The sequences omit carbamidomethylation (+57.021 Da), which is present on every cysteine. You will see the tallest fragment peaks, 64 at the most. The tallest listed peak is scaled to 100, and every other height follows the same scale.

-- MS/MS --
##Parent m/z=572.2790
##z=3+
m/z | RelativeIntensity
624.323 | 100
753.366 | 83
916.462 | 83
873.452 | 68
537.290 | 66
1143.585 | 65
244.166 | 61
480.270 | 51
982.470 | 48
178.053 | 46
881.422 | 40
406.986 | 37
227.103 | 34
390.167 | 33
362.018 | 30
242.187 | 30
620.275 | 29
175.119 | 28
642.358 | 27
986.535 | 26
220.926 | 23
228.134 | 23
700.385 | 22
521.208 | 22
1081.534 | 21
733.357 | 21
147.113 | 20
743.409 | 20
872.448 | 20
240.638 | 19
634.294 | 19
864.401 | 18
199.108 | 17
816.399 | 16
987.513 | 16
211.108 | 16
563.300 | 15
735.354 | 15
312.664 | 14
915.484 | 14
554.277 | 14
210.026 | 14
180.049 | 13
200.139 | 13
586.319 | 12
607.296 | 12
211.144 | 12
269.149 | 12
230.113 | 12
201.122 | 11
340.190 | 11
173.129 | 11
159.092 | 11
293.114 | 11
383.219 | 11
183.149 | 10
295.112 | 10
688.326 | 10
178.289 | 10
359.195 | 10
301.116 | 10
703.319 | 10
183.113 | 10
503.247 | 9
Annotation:
ion	m/z
y1	175.119
y3	383.219
y4	480.270
y4++	240.638
y5	537.290
y5++	269.149
y6	624.323
y6++	312.664
y7	753.366
y8	881.422
y9	982.470
y10	1081.534
y12++	688.326
b2	211.144
b3	340.190
b4	503.247
b5	634.294
b6	733.357
y6-NH3	607.296
y7-H2O	735.354
y8-NH3	864.401
b7-H2O	816.399
a2	183.149
int PEY	390.167
int PEYM	521.208
int PEYMV	620.275
Match: LPEYMVTQESGPAHR
Estimated probability: 0.99
PTMs: none; Monoisotopic mass: 1713.8145 Da; Error: +0.4 ppm; Intensity explained: 45%; Backbone bonds with an ion: 12 of 14; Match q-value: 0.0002; From protein: RISC-loading complex subunit TARBP2 (Tarbp2, P97473); Residues: 174-188; Protein's organism: Mus musculus; Residues the ladder does not order: L1-P2, A13-H14

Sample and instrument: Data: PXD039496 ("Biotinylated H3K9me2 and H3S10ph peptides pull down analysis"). organism=Mus musculus. The sample: strain: EGFP-SSC cell line; material: spermatogonial stem cell lysate; time: 48 h differentiation co-culture; extract: biotin-streptavidin peptide pull-down, on-bead digest. Peptides were generated by digestion with trypsin. Tandem mass spectra were obtained on Orbitrap Fusion Lumos. Multiply charged fragments may be listed at their singly charged m/z, since the data were charge-deconvoluted.